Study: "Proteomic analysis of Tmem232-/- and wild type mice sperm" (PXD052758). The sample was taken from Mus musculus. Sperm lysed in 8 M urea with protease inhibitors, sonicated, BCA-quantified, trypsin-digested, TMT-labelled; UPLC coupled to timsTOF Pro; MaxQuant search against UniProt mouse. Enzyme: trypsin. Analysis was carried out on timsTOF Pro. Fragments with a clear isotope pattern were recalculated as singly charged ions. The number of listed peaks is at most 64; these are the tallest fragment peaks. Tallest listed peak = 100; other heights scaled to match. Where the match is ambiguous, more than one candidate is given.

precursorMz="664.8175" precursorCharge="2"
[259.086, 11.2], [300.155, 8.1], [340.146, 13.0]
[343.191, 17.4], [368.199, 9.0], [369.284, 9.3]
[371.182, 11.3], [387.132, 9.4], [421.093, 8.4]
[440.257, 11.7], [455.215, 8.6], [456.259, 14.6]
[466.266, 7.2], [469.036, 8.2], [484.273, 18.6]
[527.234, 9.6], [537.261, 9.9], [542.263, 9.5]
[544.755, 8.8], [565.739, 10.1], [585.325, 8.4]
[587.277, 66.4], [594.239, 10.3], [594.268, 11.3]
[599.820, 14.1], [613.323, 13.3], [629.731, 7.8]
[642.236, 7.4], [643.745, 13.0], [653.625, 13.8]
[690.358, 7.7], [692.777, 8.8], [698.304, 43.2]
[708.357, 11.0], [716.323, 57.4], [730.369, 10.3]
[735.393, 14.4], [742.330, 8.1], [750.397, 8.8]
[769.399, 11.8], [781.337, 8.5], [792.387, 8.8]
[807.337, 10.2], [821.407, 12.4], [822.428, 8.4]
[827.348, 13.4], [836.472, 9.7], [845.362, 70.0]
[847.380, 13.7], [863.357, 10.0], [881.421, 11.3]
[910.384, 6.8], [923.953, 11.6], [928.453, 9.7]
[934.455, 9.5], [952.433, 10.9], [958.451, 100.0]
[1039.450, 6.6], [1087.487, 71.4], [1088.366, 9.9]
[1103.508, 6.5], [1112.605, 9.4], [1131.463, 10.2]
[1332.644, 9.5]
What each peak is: [(587.277, "y5"), (716.323, "y6 +E"), (845.362, "y7 +E"), (958.451, "y8 +L"), (1087.487, "y9 +E"), (484.273, "b5"), (613.323, "b6 +E"), (698.304, "y6-H2O"), (827.348, "y7-H2O"), (466.266, "b5-H2O"), (821.407, "b8-H2O"), (585.325, "a6"), (300.155, "AVE internal")]
Candidate peptides:
  AAVELEEPEDAR, 90%
Modified residues: none | Formula: C55H89N15O23 | Error: -3.9 ppm | Cleavages seen: 5 of 11 | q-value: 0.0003 | Protein: Pre-mRNA-processing factor 6 (Prpf6, Q91YR7) | Position in protein: 409-420 | Taxon: Mus musculus | Measured neutral mass: 1327.620 Da